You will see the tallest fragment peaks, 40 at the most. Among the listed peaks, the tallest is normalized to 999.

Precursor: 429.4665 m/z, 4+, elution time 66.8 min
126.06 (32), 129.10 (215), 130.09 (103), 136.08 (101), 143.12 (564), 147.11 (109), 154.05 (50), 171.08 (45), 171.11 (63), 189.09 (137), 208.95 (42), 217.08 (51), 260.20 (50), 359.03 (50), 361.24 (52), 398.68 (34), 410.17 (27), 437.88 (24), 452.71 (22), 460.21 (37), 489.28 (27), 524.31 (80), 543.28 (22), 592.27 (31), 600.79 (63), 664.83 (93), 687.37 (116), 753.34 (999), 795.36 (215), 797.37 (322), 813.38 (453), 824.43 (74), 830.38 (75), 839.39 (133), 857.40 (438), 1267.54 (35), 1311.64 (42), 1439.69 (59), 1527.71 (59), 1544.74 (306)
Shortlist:
1) GISEKDFNHYYTLK	99%
Modified residues: none
Theoretical neutral mass: 1713.8362 Da
Bond coverage: 10 of 13
Protein: Merozoite surface protein 1 (MSP1, Q8I0U8)
Location: 579-592
Protein's organism: Plasmodium falciparum
Neutral mass: 1713.837 Da
Order not fixed by the main ion series: G1-I2, S3-E4, F7-N8
Labelled peaks:
mz,ion
129.10,y1-H2O+
130.09,y1-NH3+
136.08,imm Y
143.12,a2+
147.11,y1+
171.11,b2+
260.20,y2+
361.24,y3+
460.21,int. SEKD
524.31,y4+
543.28,y8++
592.27,y9-NH3++
600.79,y9++
664.83,y10++
687.37,y5+
824.43,y6+
1311.64,y10-NH3+
1439.69,y11-H2O+
1527.71,y12-NH3+
1544.74,y12+

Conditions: Organism: Plasmodium falciparum 3D7. Sample conditions: strain: 3D7; material: schizont-stage parasites (saponin-lysed infected erythrocytes); treatment: vehicle (DMSO); time: 11 hours labelling, 34 to 45 hours post-invasion; medium: RPMI 1640 with Albumax II; extract: YnMyr-labelled proteins, neutravidin enriched. The enzyme used for digestion was trypsin. MS used: Q Exactive.